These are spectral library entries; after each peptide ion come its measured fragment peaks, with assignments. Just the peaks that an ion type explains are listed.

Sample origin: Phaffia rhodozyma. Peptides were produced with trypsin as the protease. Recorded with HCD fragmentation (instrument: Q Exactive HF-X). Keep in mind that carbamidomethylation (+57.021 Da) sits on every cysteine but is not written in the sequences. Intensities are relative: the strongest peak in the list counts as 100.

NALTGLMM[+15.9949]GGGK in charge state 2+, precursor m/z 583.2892
129.102 -> 6.8 y1-H2O
158.092 -> 91.6 a2
186.087 -> 100.0 b2
187.144 -> 38.4 internal-LT-CO
204.134 -> 5.5 y2
215.139 -> 22.2 internal-LT
261.156 -> 6.1 y3
271.176 -> 8.8 a3
281.160 -> 14.1 b3-H2O
282.145 -> 21.5 b3-NH3
299.171 -> 76.5 b3
318.177 -> 26.3 y4
382.208 -> 5.3 b4-H2O
400.219 -> 9.5 b4
401.214 -> 18.2 y5-CH4SO
434.206 -> 7.6 y9^2
465.212 -> 22.0 y5
481.742 -> 6.1 y10-H2O^2
532.255 -> 19.6 y6-CH4SO
596.253 -> 32.3 y6
645.339 -> 6.8 y7-CH4SO
702.360 -> 42.8 y8-CH4SO
709.337 -> 12.1 y7
766.358 -> 64.0 y8
803.407 -> 76.2 y9-CH4SO
849.393 -> 6.8 y9-H2O
867.406 -> 96.3 y9
916.492 -> 24.5 y10-CH4SO
962.482 -> 5.4 y10-H2O
980.490 -> 32.2 y10
Reliability: 0.95

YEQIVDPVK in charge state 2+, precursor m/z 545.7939
129.102 -> 53.1 y1-H2O
130.086 -> 45.1 y1-NH3
136.076 -> 100.0 immonium Y
147.113 -> 51.9 y1
265.118 -> 62.0 a2
293.113 -> 28.2 b2
343.234 -> 78.4 y3
390.734 -> 15.0 y7-H2O^2
458.261 -> 14.2 y4
557.330 -> 22.4 y5
670.414 -> 25.1 y6
798.470 -> 19.9 y7
Reliability: 0.99

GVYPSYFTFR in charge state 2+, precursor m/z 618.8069
120.081 -> 3.5 immonium F
129.102 -> 9.1 a2
136.076 -> 100.0 immonium Y
157.097 -> 6.9 b2
175.119 -> 6.5 y1
185.092 -> 4.8 internal-PS
233.128 -> 4.2 internal-YP-CO
261.123 -> 3.5 internal-YP
423.234 -> 2.5 y3
459.229 -> 20.9 y7^2
540.761 -> 3.0 y8^2
570.304 -> 7.6 y4
733.366 -> 10.9 y5
820.398 -> 19.2 y6
917.451 -> 45.2 y7
1080.514 -> 5.4 y8
Reliability: 0.99

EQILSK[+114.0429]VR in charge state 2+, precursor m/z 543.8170
175.119 -> 100.0 y1
240.098 -> 43.3 b2-H2O
258.109 -> 32.3 b2
353.182 -> 21.2 b3-H2O
603.357 -> 85.6 y4
716.440 -> 78.4 y5
829.525 -> 43.4 y6
Reliability: 0.99